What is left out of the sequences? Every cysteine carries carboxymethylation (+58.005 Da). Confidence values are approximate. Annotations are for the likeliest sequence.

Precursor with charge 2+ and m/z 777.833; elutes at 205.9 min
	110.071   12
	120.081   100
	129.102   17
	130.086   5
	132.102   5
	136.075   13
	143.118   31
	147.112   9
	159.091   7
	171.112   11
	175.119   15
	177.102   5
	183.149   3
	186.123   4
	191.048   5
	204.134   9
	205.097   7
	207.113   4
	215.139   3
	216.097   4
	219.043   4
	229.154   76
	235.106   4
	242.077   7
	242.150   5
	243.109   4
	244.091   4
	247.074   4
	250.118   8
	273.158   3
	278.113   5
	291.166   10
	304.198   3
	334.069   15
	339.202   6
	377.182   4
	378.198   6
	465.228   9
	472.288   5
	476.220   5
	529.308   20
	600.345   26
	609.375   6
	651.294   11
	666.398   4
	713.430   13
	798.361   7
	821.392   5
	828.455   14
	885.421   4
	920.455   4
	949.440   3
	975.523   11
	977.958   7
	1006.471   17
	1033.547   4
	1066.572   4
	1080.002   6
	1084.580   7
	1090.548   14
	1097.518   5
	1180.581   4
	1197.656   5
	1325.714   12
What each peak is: {"175.119": "y1+ +R", "472.288": "y4+ +PSI", "529.308": "y5+ +G", "600.345": "y6+ +A", "713.430": "y7+ +I", "828.455": "y8+ +D", "975.523": "y9+ +F", "1090.548": "y10+ +D", "219.043": "b2+ +GC", "334.069": "b3+ +D", "191.048": "a2+", "242.150": "internal-IAG", "339.202": "internal-IAGP", "120.081": "Imm-F"}
Sequence: GCDMDFDIAGPSIR, probability 99%
PTMs: only the fixed ones
Monoisotopic mass: 1553.6490 Da
Backbone bonds with an ion: 10 of 13
Source protein: Non-selective voltage-gated ion channel VDAC1 (VDAC1, A0A8I3W4L6)
Protein's organism: Callithrix jacchus
Precursor neutral mass: 1553.651 Da
Termini: one end was not made by the enzyme
Residues the ladder does not order: G1-C2, P11-I13

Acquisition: The study covers Callithrix jacchus and Mus musculus. The proteins underwent trypsin digestion. Setup: Q Exactive HF-X, HCD.